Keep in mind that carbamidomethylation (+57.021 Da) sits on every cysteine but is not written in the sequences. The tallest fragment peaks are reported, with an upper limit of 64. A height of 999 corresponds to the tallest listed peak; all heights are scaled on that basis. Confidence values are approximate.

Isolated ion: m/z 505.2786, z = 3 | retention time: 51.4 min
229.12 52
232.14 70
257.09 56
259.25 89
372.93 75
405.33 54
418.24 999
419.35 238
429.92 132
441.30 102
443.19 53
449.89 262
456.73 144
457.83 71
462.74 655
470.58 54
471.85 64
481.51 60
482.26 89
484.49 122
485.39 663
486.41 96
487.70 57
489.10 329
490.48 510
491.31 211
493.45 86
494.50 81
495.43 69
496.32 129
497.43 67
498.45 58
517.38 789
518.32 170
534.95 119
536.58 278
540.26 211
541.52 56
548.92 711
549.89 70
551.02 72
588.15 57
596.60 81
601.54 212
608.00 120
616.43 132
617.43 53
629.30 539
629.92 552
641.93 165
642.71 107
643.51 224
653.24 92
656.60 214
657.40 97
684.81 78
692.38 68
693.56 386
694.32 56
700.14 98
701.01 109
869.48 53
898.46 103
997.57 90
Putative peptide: GAQWNVNKVVWGR
Assignment confidence: firm, 99%
PTMs: none
Elemental formula: C69H104N22O17
Calculated mass: 1512.7950 Da
Error: +12.5 ppm
Share of listed intensity explained: 55%
Cleavages seen: 9 of 12
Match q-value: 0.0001
Residues the ladder does not order: G1-A2, N5-V6, G12-R13
Labelled peaks: 232.14 is y2, 418.24 is y3, 517.38 is y4, 259.25 is y4^2, 616.43 is y5, 372.93 is y6^2, 429.92 is y7^2, 536.58 is y9^2, 629.30 is y10^2, 693.56 is y11^2, 462.74 is y11^3, 257.09 is b3, 443.19 is b4, 898.46 is b8, 449.89 is b8^2, 997.57 is b9, 548.92 is b10^2, 641.93 is b11^2, 490.48 is b9-H2O^2, 229.12 is a3, 419.35 is y3 isotope, 518.32 is y4 isotope, 617.43 is y5 isotope

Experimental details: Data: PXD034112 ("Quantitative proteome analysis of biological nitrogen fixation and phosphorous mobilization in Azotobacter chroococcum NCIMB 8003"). Experimental condition: organism: Azotobacter chroococcum; strain: NCIMB 8003; material: cells. For digestion, trypsin was used. Instrument: Orbitrap Fusion (fragmentation by CID). Expect fragment mass errors of up to 0.5 m/z.